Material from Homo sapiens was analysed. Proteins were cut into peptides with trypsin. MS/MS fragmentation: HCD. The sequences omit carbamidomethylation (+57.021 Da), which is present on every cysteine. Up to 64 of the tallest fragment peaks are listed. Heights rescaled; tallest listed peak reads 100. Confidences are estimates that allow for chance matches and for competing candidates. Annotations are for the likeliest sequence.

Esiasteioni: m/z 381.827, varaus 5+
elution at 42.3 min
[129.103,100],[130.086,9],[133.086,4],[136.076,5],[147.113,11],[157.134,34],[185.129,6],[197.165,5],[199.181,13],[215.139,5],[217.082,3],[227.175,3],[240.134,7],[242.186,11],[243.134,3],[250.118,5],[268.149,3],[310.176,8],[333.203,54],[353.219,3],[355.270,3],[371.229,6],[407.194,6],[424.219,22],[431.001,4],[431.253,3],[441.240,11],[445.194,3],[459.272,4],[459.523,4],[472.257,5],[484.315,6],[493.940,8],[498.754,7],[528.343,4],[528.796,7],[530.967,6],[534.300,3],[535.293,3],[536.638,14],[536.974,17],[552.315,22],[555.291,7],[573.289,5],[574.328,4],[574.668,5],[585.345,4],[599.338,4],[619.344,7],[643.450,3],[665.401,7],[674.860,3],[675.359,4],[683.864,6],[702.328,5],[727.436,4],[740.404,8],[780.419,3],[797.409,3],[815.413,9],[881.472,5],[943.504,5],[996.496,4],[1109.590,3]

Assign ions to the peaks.
y1 +K 147.11
y2 +Y 310.18
y3 +N 424.22
y4 +K 552.32
y5 +L 665.40
y5 2+ 333.20
y6 +D 780.42
y7 +T 881.47
y7 2+ 441.24
y8 +D 996.50
y8 2+ 498.75
y9 +L 1109.59
y9 2+ 555.29
y10 2+ +K 619.34
y11 2+ +E 683.86
y12 2+ +L 740.40
y12 3+ 493.94
y13 3+ +K 536.64
y14 3+ +L 574.33
b2 +AL 185.13
y1-H2O 129.10
y1-NH3 130.09
y3-NH3 407.19
y4-H2O 534.30
y4-NH3 535.29
y4-NH3 2+ 268.15
y11-H2O 2+ 674.86
a2 157.13
internal LL-CO 199.18
internal LE-CO 215.14
internal DT 217.08
internal LL 227.18
internal LK 242.19
internal LE 243.13
internal KLE-H2O 353.22
internal LLK 355.27
internal KLE 371.23
internal LDTD 445.19
internal LKLE 484.32
Imm-Y 136.08
y13 3+ isotope 536.97
y11-H2O 2+ isotope 675.36

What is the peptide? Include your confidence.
{"ALLKLEKLDTDLKNYK": 0.99}

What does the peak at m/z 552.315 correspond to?
The identity of the m/z 552.315 peak is y4: the last 4 residues (KNYK), charge 1+.

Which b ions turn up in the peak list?
b2.